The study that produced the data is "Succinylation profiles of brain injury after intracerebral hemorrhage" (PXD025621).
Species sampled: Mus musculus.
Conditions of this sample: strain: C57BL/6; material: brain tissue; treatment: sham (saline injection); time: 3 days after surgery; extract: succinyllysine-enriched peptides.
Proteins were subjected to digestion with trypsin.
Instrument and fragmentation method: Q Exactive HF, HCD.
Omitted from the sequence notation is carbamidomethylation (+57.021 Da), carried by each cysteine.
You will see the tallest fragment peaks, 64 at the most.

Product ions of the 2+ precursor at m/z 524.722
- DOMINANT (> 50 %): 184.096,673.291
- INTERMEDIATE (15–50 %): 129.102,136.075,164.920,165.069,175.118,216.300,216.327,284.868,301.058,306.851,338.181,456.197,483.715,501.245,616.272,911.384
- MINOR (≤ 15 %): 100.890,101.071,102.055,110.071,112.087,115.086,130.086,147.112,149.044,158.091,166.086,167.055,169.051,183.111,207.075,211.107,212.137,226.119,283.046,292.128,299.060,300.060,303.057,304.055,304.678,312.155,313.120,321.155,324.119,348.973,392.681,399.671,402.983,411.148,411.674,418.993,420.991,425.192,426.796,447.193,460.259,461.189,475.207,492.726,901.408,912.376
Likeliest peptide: M[+15.9949]K[+100.0160]GDYYR, near certain
Molecular formula: C45H65N11O16S | Share of listed intensity explained: 31% | Backbone bonds with an ion: 6 of 6 | Measured neutral mass: 1047.429 Da | Order not fixed by the main ion series: none
Explained peaks: y1 175.12, y2 338.18, y3 501.25, y4 616.27, y5 673.29, y6 901.41, y1-NH3 158.09, y2-NH3 321.16, b2-CH4SO 312.16, p-CH4SO++ 492.73, imm R-NH3 112.09, imm Y 136.08